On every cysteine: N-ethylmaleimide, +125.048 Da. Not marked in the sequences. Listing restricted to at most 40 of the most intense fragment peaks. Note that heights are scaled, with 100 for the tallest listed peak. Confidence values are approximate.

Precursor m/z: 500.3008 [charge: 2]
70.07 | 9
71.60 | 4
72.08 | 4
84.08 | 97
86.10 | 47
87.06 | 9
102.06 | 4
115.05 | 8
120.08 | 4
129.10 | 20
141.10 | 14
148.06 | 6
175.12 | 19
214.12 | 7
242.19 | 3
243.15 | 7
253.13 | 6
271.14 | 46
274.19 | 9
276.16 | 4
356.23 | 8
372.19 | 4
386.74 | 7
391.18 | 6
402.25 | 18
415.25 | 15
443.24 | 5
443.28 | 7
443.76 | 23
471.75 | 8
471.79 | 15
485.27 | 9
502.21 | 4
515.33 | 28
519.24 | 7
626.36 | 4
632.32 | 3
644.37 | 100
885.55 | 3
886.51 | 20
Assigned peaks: 86.10 (L/I immonium), 515.33 (y(4)), 175.12 (y(1)), 402.25 (y(3)), 415.25 (y(7)^2), 471.79 (y(8)^2), 485.27 (b(5)), 87.06 (N immonium), 72.08 (V immonium)
Top candidate: GIISNLVQR
Estimated confidence: 55%
Not ruled out: KQVEILNR (10%)
The evidence is split between these peptides.
Precursor neutral mass: 998.587 Da

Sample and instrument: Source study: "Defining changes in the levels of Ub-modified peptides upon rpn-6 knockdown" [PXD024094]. The material is from Caenorhabditis elegans. Sample details: material: whole worms; genotype: wild type; time: day 5 of adulthood; extract: diGly (K-ε-GG) peptide enrichment; treatment: rpn-6 RNAi. Peptides were generated by digestion with trypsin. The peptide ions were fragmented by HCD; the mass spectrometer was Q Exactive HF.